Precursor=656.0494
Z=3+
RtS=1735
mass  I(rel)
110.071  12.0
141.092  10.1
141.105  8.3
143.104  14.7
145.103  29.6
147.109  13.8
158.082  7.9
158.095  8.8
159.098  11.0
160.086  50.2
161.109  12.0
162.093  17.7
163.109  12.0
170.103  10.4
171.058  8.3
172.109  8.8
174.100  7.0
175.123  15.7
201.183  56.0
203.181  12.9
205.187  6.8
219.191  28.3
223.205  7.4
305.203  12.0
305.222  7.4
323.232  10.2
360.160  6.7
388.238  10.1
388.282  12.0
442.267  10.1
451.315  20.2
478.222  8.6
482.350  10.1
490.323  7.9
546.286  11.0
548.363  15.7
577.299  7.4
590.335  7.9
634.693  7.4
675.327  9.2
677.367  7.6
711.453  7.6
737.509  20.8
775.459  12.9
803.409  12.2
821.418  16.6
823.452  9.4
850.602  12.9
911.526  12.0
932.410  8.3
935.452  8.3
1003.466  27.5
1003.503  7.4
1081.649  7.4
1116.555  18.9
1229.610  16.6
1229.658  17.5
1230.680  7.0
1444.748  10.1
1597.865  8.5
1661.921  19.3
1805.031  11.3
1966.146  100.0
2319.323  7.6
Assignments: y4 (546.286) | y5 +E (675.327) | y8 +AEQ (1003.466) | y9 +L (1116.555) | y10 +L (1229.658) | b1 +[iTRAQ8plex]-K[iTRAQ8plex] (737.509) | b2 +L (850.602) | b3^2+ +L (482.350) | b8^2+ (775.459) | y1-NH3 (158.095) | prec (1966.146)
Best candidate: [iTRAQ8plex]-K[iTRAQ8plex]LLAEQEELER
Posterior probability: 99%
Matched intensity: 27%; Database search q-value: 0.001; From protein: Switch-associated protein 70 (Swap70, Q6A028); Position in protein: 329-339; Protein's organism: Mus musculus

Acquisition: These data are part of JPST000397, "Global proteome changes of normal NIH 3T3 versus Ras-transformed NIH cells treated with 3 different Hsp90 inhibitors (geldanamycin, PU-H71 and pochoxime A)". The origin of the sample is Mus musculus. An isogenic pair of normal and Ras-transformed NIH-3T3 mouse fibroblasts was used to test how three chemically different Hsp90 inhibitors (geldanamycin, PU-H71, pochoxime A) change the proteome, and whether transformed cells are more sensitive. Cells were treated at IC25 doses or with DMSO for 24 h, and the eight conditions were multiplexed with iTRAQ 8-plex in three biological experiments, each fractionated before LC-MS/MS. Sample conditions: material: cultured fibroblast cells; time: 24 h treatment; medium: DMEM with 10% fetal bovine serum; mixed in run: normal NIH-3T3 and Ras-transformed NIH-3T3 cells treated with vehicle (DMSO), geldanamycin, PU-H71 or pochoxime A. Enzymatic digestion was performed using trypsin. The mass spectrometer was TripleTOF 5600.